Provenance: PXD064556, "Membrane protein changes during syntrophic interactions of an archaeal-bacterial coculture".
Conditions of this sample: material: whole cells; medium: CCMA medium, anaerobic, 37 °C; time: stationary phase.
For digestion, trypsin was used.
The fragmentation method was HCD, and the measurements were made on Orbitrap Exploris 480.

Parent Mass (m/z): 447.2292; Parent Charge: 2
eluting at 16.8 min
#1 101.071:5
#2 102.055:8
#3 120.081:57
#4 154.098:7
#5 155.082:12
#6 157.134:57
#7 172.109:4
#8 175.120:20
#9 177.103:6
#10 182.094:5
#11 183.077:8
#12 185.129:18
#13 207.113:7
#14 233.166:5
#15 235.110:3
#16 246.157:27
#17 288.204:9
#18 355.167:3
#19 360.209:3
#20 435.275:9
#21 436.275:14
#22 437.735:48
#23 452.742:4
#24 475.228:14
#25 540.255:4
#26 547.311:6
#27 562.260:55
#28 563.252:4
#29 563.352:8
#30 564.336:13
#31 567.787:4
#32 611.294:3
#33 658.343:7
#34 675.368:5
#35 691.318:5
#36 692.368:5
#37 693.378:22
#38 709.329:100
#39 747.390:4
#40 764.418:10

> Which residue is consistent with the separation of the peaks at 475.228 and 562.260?
Gap of 87.032 observed, consistent with residue mass 87.032 for serine (S).

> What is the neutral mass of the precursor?
892.444 Da. Working: subtract the proton mass 1.00728 from the m/z, then multiply by 2.

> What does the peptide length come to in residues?
Residue count: 8.

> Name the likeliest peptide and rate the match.
ALFSNDAR - 0.99

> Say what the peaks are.
- 120.08: imm F
- 157.13: a2
- 175.12: y1
- 185.13: b2
- 207.11: FS-CO internal
- 235.11: FS internal
- 246.16: y2
- 355.17: y6++
- 475.23: y4
- 562.26: y5
- 691.32: y6-H2O
- 709.33: y6